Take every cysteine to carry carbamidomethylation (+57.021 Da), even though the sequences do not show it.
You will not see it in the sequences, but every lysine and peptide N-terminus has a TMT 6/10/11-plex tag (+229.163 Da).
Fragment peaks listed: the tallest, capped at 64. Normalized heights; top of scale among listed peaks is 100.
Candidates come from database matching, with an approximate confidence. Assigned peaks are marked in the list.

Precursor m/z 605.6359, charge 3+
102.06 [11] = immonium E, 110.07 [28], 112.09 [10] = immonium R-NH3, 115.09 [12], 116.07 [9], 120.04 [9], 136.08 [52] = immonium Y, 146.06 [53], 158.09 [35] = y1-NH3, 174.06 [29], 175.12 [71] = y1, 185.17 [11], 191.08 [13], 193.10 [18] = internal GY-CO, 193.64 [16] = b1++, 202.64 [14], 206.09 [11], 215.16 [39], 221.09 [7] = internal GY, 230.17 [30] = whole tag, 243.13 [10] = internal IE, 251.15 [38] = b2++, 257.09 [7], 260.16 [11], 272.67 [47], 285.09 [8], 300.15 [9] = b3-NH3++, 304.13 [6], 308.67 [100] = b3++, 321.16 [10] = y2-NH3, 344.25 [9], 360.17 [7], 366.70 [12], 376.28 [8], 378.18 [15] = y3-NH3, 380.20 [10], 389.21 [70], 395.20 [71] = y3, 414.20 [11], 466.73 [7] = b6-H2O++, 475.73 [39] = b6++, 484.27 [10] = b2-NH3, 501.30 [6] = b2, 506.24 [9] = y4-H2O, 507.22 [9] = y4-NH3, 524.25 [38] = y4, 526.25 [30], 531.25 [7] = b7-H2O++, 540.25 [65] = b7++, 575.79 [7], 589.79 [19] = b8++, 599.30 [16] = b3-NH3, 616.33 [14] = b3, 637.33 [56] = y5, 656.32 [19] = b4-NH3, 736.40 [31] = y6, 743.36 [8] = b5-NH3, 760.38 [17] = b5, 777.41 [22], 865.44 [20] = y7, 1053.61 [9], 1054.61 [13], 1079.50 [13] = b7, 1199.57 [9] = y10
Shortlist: {"RDDGSW(+3.99)EVIEGYR": 0.90}
Modifications: oxidation to kynurenine on W6
Elemental formula: C75[13C]4H120N21[15N]O27
Calculated mass: 1813.8798 Da
Precursor mass error: +3.4 ppm
Explained intensity: 64%
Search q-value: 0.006
Precursor neutral mass: 1813.886 Da
Residues whose order the peaks leave open: G4-S5, G11-Y12

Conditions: Biological source: Mus musculus. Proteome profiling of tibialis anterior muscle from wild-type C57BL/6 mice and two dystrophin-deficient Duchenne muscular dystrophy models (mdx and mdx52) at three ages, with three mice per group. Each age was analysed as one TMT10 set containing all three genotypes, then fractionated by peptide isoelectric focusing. Recorded for this sample: strain: C57BL/6 background; material: tibialis anterior muscle; health: mixed: healthy and Duchenne muscular dystrophy models; time: 80 weeks of age; multiplexed genotypes: wild type, mdx, mdx52 (3 mice each); fraction: IEF fraction 30. Enzyme: trypsin. Fragment spectra were generated by HCD and measured on Q Exactive.